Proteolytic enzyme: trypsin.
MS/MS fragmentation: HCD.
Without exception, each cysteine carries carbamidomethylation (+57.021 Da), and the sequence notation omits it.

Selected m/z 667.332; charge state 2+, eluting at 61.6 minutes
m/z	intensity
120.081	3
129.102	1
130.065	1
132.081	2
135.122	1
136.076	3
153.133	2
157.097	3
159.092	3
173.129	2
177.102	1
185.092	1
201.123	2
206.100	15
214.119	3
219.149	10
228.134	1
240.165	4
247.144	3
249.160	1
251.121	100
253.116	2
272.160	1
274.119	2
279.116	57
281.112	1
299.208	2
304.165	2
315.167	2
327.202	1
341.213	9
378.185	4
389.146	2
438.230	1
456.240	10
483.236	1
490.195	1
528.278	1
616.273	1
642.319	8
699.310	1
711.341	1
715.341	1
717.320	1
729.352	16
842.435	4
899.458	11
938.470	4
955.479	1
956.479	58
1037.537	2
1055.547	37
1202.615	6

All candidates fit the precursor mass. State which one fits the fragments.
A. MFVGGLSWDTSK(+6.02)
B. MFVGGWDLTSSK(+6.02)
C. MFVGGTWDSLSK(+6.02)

Choose A, MFVGGLSWDTSK(+6.02).

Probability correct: 99%
Peak identities:
- imm F, 120.081
- int. VG-CO, 129.102
- y1-H2O, 135.122
- y1, 153.133
- int. VG, 157.097
- imm W, 159.092
- int. LS-CO, 173.129
- int. LS, 201.123
- int. VGG, 214.119
- int. FV-CO, 219.149
- int. GGL, 228.134
- y2, 240.165
- int. FV, 247.144
- a2, 251.121
- int. SW, 274.119
- b2, 279.116
- int. FVG, 304.165
- int. GGLS, 315.167
- int. VGGL, 327.202
- y3, 341.213
- b3, 378.185
- int. SWD, 389.146
- y4-H2O, 438.230
- y4, 456.240
- int. SWDT, 490.195
- y10^2, 528.278
- y5, 642.319
- y6-H2O, 711.341
- y6, 729.352
- y7, 842.435
- y8, 899.458
- y9-H2O, 938.470
- y9, 956.479
- y10-H2O, 1037.537
- y10, 1055.547
- y11, 1202.615